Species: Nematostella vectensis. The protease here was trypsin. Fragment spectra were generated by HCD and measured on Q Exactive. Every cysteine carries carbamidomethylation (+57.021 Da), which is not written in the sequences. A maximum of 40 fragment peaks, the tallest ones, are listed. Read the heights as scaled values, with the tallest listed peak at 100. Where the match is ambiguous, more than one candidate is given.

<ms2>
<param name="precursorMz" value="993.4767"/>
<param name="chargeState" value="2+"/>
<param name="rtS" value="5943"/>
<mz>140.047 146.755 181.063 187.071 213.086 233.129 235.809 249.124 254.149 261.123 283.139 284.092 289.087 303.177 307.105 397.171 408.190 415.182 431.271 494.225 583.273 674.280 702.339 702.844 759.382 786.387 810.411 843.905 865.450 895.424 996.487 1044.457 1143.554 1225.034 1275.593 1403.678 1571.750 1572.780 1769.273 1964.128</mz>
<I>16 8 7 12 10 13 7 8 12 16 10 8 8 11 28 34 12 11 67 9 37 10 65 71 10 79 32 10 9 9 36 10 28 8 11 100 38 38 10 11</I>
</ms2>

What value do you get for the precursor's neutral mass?
Subtract 1.00728 from the m/z and multiply the result by 2: 1984.939 Da.

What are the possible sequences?
EGIDPAPYFWYTDQRK, 99%

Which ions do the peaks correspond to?
- y3 +QRK, 431.271
- y6 +YTD, 810.411
- y7 +W, 996.487
- y8 +F, 1143.554
- y10 +PY, 1403.678
- y10^2, 702.339
- y12 +PA, 1571.750
- y12^2, 786.387
- y13^2 +D, 843.905
- b2 +EG, 187.071
- b4 +ID, 415.182
- b6 +PA, 583.273
- b4-18, 397.171
- b5-18, 494.225
- internal DP, 213.086
- internal PY-28, 233.129
- internal PY, 261.123
- internal PYF, 408.190
- y10^2 isotope, 702.844

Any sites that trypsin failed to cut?
Count: 1. Location: after R15.

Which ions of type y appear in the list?
y3, y6, y7, y8, y10, y12 and y13.

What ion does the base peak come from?
Ion: y10. m/z: 1403.678. Corresponds to the last 10 residues (PYFWYTDQRK), charge 1+.